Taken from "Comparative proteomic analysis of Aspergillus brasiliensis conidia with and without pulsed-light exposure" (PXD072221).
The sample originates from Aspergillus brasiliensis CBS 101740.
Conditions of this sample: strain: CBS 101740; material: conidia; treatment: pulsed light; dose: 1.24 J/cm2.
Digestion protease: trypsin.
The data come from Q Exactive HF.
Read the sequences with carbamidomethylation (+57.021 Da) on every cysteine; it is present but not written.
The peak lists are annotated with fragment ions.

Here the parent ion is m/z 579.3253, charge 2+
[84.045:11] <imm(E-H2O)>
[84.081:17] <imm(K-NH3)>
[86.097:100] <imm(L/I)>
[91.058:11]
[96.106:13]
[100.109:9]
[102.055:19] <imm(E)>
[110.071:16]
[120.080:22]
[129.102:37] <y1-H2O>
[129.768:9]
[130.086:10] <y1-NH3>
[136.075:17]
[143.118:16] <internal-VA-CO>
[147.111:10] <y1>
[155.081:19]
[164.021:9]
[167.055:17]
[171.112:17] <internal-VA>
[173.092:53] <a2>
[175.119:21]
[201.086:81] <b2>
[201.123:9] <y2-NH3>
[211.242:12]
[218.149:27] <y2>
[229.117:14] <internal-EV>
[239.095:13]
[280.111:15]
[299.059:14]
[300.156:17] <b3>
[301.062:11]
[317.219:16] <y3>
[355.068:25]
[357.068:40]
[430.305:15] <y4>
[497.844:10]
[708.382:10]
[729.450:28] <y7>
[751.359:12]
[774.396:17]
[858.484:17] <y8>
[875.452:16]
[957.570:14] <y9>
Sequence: AEVEGEILVAK
Certainty: 99%
Runners-up: nothing close
Calculated mass: 1156.6340 Da
Precursor mass error: +1.8 ppm
Bond coverage: 7 of 10
Protein match: Isochorismatase-like domain-containing protein (ASPBRDRAFT_154052, A0A1L9UHC8)
Location: 84-94
Taxon: Aspergillus brasiliensis
Neutral mass: 1156.636 Da